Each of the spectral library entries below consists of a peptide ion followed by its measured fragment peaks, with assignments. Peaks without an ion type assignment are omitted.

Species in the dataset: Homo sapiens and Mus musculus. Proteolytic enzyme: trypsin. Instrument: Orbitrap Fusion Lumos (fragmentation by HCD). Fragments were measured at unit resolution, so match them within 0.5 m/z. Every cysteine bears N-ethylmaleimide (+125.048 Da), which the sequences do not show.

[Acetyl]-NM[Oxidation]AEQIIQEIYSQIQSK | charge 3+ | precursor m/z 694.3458
• 147.20   22 "y1"
• 234.11   31 "y2"
• 286.07   18 "b2-H2O"
• 304.16   18 "b2"
• 344.20   25 "y3-H2O"
• 345.15   41 "y3-NH3"
• 357.06   18 "b3-H2O"
• 362.22   24 "y3"
• 375.13   19 "b3"
• 475.26   27 "y4"
• 504.05   41 "b4"
• 603.44   40 "y5"
• 632.21   50 "b5"
• 688.53   20 "prec-H2O+++"
• 690.41   58 "y6"
• 691.33   16 "y6 isotope"
• 745.30   100 "b6"
• 746.22   54 "b6 isotope"
• 853.47   91 "y7"
• 858.48   22 "b7"
• 966.62   22 "y8"
• 1095.56   47 "y9"
• 1096.64   18 "y9 isotope"
• 1206.65   20 "y10-NH3"
• 1207.65   17 "y10-NH3 isotope"
• 1223.56   20 "y10"
Confidence in the match: 0.85